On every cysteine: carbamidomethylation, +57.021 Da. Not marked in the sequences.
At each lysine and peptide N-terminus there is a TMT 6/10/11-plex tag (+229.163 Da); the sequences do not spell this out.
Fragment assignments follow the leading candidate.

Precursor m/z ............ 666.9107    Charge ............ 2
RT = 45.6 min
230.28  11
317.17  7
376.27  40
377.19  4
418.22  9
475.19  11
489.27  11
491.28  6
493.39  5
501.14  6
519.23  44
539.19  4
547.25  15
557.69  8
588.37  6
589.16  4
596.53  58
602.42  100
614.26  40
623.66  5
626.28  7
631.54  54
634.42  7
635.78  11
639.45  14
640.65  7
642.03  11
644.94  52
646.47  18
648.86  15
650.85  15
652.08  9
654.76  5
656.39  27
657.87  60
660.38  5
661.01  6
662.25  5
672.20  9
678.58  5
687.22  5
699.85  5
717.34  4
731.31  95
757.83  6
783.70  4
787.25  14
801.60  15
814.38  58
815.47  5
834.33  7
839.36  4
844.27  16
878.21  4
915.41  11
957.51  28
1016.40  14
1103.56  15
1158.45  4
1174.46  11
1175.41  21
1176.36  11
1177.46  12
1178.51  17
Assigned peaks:
y1 376.27
y2 489.27
y3 602.42
y4 717.34
y5 814.38
y6 915.41
b1 317.17
b2 418.22
b3 519.23
b5 731.31
b6 844.27
b7 957.51
b3-H2O 501.14
a3 491.28
a4 588.37
prec-H2O^2 657.87
y1 iso1 377.19
y5 iso1 815.47
Suggested sequence: STTPDLIK
ID confidence: 99%
Runners-up: -
Elemental formula: C54[13C]8H107N11[15N]2O18
Precursor error: +0.2 ppm
Intensity explained: 45%
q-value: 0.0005
From protein: Bridge-like lipid transfer protein family member 1 (Bltp1, A2AAE1)
Location: 4564-4571
Precursor neutral mass: 1331.807 Da
Order not shown by the fragments: none

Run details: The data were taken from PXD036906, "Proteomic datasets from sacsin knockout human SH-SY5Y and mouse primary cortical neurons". Sample source (organism): Mus musculus. The peptides come from proteins digested with trypsin. How were the ions fragmented? By CID. Fragment masses are of low resolution, good to about 0.5 m/z.